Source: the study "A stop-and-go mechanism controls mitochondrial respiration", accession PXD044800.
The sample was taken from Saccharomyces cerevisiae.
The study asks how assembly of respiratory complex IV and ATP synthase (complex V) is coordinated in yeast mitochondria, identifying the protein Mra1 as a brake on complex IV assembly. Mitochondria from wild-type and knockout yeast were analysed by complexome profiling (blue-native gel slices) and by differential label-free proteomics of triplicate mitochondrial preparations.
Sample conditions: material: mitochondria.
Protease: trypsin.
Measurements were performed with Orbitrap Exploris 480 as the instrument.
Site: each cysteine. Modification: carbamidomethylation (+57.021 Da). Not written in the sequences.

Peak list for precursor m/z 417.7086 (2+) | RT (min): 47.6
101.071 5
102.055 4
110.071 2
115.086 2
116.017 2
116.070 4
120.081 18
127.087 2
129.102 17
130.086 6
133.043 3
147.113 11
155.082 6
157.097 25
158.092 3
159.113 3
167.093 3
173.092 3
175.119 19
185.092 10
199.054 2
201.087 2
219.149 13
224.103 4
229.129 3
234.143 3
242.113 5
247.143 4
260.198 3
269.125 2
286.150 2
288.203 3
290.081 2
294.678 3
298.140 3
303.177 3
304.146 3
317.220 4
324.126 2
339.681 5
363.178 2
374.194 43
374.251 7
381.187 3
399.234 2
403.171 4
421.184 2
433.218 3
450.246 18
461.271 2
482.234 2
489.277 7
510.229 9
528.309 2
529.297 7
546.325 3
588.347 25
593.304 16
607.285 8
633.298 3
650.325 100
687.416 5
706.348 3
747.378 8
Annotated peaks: y1 +R = 175.119, y2 +Q = 303.177, y3 +F = 450.246, y4 +E[+14.0157] = 593.304, y5 +G = 650.325, y6 +P = 747.378, y6++ = 374.194, b2 +SP = 185.092, b3 +G = 242.113, y1-NH3 = 158.092, y2-NH3 = 286.150, y3-NH3 = 433.218, y5-NH3 = 633.298, b3-H2O = 224.103, a2 = 157.097, internal-PG-CO = 127.087, internal-PG = 155.082, internal-GE[+14.0157]-CO = 173.092, internal-GE[+14.0157] = 201.087, internal-PGE[+14.0157] = 298.140, imm Q = 101.071, imm F = 120.081
Ranked matches:
1) SPGE[+14.0157]FQR (confidence 0.90)
PTMs: methylation on E4; Formula: C36H55N11O12; Precursor error: -0.6 ppm; Species: Saccharomyces cerevisiae; Order not fixed by the main ion series: none